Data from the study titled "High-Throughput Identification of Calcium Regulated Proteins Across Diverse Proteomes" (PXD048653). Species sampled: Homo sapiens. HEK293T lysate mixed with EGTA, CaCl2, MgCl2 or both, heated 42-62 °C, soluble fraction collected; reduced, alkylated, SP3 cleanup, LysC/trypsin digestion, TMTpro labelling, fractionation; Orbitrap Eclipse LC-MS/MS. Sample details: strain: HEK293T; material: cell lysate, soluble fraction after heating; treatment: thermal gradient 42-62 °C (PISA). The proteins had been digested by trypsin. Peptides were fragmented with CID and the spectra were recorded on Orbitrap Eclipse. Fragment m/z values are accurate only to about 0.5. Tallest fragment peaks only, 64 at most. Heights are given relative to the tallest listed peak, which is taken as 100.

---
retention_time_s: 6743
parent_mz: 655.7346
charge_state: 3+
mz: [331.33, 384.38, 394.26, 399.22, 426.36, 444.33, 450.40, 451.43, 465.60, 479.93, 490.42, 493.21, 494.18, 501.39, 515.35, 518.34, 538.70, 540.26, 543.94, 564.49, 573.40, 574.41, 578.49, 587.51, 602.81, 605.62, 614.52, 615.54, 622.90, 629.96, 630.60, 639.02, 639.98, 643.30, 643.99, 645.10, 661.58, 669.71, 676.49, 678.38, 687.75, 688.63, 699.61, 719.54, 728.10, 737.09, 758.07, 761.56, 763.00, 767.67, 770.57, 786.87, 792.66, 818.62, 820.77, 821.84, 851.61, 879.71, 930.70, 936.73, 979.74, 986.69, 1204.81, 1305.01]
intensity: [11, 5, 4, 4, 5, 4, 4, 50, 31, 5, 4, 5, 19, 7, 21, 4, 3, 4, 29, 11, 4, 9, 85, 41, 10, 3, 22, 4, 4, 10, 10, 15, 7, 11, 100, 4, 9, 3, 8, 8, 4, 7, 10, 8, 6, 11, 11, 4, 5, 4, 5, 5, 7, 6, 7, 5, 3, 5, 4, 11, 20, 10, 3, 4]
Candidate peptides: {"[TMTpro]-VHILYVGSMPLK[TMTpro]": "99%"}
Modifications: a TMTpro tag on the N-terminus and a TMTpro tag on K12
Monoisotopic mass: 1964.1778 Da
Precursor error: +2.1 ppm
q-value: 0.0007
Protein match: Exosome complex component CSL4 (EXOSC1, Q9Y3B2)
Location: 85-96
Identified fragments: 643.99 [b(9)-H2O++]; 578.49 [b(8)-H2O++]; 451.43 [y(1)+]; 587.51 [b(8)++]; 465.60 [b(5)++]; 543.94 [b(7)++]; 515.35 [b(6)++]; 758.07 [b(11)++]; 936.73 [y(6)+]; 331.33 [y(3)++]; 564.49 [y(2)+]; 661.58 [y(3)+]; 792.66 [y(4)+]; 384.38 [b(4)++]; 879.71 [y(5)+]; 767.67 [b(4)+]; 930.70 [b(5)+]; 518.34 [y(7)++]; 1305.01 [b(9)+]